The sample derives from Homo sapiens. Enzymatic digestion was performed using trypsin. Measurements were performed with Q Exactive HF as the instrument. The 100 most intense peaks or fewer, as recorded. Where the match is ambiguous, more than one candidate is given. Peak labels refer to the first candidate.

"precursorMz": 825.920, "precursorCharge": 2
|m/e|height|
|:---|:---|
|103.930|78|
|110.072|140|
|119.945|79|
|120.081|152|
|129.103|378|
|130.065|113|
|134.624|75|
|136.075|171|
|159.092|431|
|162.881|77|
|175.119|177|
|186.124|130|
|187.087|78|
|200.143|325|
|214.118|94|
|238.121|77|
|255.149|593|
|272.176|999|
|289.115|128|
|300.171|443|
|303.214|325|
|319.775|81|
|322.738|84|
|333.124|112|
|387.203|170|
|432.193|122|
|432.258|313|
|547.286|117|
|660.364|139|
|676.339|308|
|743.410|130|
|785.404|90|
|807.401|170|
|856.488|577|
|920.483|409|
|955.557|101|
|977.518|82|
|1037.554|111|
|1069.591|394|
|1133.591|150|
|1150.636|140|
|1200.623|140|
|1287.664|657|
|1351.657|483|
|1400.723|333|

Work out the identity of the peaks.
175.119  y1 +R
303.214  y2 +K
432.258  y3 +E
547.286  y4 +D
660.364  y5 +L
807.401  y6 +M[+15.9949]
920.483  y7 +L
1133.591  y9 +NV
1351.657  y11 +SM
676.339  y11++
300.171  b2 +WL
387.203  b3 +S
743.410  y6-CH4SO
856.488  y7-CH4SO
955.557  y8-CH4SO
272.176  a2
186.124  NV-CO internal
214.118  NV internal
333.124  SMN internal
432.193  SMNV internal
159.092  imm(W)

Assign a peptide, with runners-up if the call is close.
WLSMNVLM[+15.9949]LDEKR
Match confidence: 99%
Other candidates: n/a

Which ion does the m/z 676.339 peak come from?
The ion observed at m/z 676.339 is y11++. It represents the last 11 residues (SMNVLMLDEKR), charge 2+.